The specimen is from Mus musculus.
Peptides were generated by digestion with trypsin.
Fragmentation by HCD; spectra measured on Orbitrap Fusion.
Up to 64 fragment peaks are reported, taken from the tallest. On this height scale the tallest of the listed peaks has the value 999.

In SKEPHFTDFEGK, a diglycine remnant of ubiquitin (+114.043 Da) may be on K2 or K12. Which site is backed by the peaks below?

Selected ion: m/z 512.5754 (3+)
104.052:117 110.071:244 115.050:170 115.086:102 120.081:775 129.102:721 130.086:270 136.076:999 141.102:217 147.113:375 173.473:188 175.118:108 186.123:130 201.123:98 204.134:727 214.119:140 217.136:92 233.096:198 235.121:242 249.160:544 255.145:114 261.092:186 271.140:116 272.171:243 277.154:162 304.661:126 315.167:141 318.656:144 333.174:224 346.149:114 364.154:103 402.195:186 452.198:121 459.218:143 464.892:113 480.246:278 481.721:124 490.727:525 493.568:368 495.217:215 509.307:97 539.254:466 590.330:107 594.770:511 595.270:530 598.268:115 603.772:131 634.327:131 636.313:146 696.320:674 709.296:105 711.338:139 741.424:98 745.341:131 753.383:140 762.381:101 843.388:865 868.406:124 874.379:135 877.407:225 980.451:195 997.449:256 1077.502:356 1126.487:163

The modification resides on K2; written in full, SK[+114.0429]EPHFTDFEGK. y2 at 204.134, y6 at 696.320 and y7 at 843.388 can be matched with the modification on K2, but not with it on K12.

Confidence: 0.99
Interpreted peaks:
  110.071 imm(H)
  120.081 imm(F)
  129.102 y1-H2O
  130.086 y1-NH3
  147.113 y1
  186.123 y2-H2O
  204.134 y2
  235.121 int. PH
  315.167 y3-H2O
  333.174 y3
  459.218 b3
  480.246 y4
  481.721 y8-H2O++
  490.727 y8++
  539.254 y9++
  594.770 y10-H2O++
  595.270 y5
  603.772 y10++
  696.320 y6
  843.388 y7
  980.451 y8
  1077.502 y9